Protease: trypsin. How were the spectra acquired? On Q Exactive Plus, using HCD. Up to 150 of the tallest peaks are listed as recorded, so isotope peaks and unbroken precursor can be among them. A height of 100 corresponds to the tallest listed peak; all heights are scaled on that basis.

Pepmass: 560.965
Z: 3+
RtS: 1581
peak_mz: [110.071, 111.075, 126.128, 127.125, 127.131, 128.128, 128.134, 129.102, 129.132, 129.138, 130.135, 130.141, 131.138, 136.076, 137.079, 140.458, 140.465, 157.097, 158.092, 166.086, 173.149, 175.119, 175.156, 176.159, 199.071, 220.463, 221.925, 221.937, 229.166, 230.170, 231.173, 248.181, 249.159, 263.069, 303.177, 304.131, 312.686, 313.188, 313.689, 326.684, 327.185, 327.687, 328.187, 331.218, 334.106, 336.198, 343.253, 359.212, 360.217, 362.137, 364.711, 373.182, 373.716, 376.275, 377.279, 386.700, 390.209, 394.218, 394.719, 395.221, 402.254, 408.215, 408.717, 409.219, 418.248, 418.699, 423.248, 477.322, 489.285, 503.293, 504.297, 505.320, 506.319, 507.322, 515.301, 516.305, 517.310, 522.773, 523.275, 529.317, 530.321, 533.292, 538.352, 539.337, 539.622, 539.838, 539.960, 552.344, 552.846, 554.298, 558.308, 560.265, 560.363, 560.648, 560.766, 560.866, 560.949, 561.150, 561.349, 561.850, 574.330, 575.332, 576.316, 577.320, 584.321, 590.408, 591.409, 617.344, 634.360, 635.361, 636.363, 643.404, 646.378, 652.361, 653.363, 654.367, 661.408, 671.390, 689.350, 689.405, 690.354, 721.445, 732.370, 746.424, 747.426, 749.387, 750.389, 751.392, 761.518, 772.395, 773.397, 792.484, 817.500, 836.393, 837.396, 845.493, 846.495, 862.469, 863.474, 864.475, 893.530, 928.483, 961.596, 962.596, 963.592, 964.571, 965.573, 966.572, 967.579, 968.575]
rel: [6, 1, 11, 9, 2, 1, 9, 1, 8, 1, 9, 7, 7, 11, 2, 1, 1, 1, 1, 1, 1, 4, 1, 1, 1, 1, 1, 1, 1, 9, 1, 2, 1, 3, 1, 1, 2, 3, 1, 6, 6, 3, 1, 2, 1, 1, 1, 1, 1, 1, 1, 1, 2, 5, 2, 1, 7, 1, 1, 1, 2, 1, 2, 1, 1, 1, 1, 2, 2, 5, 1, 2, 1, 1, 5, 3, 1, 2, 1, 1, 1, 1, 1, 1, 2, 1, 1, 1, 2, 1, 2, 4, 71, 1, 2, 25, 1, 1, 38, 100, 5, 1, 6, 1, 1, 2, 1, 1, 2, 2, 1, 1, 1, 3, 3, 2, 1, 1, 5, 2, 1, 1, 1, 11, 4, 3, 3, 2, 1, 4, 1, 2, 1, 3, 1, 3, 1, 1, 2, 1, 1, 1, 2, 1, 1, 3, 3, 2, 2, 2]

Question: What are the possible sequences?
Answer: [TMT6plex]-STASLGVM[Oxidation]DAISQR - firm

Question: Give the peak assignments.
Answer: b_6 at 746.42; reporter at 126.13; reporter at 130.14; tag ion at 230.17; reporter at 128.13; reporter at 127.13; reporter at 129.13; reporter at 130.14; reporter at 131.14; y_3 at 390.21; b_4 at 576.32; y_6 at 689.35; y_5 at 574.33; y_4 at 503.29; y_7-CH4SO at 772.40; y_1 at 175.12; b_6 iso1 at 747.43; y_7 at 836.39; b_7 at 845.49; b_4-H2O at 558.31; b_3 at 489.29; b_5 at 689.41; reporter at 127.13; y_6 iso1 at 690.35; reporter at 129.14; y_7-CH4SO iso1 at 773.40; b_4 iso1 at 577.32; y_7 iso1 at 837.40; y_9-CH4SO at 928.48; int(M[Oxidation]DA) at 334.11; y_3-NH3 at 373.18; b_5-H2O at 671.39; reporter at 128.13; tag ion iso1 at 231.17; y_7-CH4SO++ at 386.70; y_7++ at 418.70; a_5 at 661.41; y_5 iso1 at 575.33; y_2 at 303.18; int(VM[Oxidation]D) at 362.14; y_4 iso1 at 504.30; int(GVM[Oxidation]) at 304.13; b_7 iso1 at 846.50; y_1-NH3 at 158.09; b_2 at 418.25; a_7 at 817.50

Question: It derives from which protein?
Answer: Nitroreductase domain-containing protein (DQK91_16410, A0A6P1ZDI9), residues 2 to 15.